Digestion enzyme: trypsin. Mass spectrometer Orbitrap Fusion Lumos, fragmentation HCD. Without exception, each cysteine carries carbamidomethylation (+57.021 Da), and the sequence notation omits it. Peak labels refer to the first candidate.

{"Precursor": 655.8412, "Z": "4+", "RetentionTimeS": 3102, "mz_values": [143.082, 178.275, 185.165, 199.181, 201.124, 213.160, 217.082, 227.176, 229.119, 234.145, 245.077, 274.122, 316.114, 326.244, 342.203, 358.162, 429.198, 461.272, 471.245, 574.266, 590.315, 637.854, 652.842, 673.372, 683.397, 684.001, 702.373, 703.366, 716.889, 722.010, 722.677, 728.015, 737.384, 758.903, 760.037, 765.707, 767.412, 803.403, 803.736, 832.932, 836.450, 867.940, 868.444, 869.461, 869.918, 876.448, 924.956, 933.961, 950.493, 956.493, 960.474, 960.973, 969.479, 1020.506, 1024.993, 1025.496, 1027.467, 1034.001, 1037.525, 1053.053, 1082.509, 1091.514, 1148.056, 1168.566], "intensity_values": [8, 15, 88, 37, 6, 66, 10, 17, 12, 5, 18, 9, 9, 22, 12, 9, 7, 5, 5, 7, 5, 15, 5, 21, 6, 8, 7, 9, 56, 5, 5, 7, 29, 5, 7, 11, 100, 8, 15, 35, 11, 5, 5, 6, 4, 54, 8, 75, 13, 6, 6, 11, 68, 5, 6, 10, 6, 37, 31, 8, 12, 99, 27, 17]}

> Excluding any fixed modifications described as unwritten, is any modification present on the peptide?
No.

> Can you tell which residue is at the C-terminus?
Lysine (K)

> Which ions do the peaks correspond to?
637.854 [y11^2] | 673.372 [y12^2 +A] | 716.889 [y13^2 +S] | 767.412 [y14^2 +T] | 832.932 [y15^2 +M] | 876.448 [y16^2 +S] | 933.961 [y17^2 +D] | 969.479 [y18^2 +A] | 1034.001 [y19^2 +E] | 1091.514 [y20^2 +D] | 728.015 [y20^3] | 1148.056 [y21^2 +L] | 765.707 [y21^3] | 803.403 [y22^3 +I] | 213.160 [b2 +IV] | 326.244 [b3 +I] | 683.397 [b6 +LDE] | 869.461 [b8 +AD] | 956.493 [b9 +S] | 758.903 [y14-NH3^2] | 867.940 [y16-NH3^2] | 924.956 [y17-H2O^2] | 960.474 [y18-H2O^2] | 960.973 [y18-NH3^2] | 1024.993 [y19-H2O^2] | 1025.496 [y19-NH3^2] | 1082.509 [y20-H2O^2] | 185.165 [a2] | 143.082 [AA internal] | 199.181 [IL-CO internal] | 201.124 [LD-CO internal] | 217.082 [DE-CO internal] | 227.176 [IL internal] | 229.119 [LD internal] | 245.077 [DE internal] | 316.114 [DEA internal] | 342.203 [ILD internal] | 358.162 [LDE internal] | 429.198 [LDEA internal] | 471.245 [ILDE internal] | 803.736 [y22^3 13C] | 868.444 [y16-NH3^2 13C]

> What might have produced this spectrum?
{"IVILDEADSMTSAAQAALRRTMEK": "99%"}

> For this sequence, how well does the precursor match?
Error in ppm: -0.1 (calculated m/z 655.8413).

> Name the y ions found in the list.
y11, y12, y13, y14, y15, y16, y17, y18, y19, y20, y21 and y22.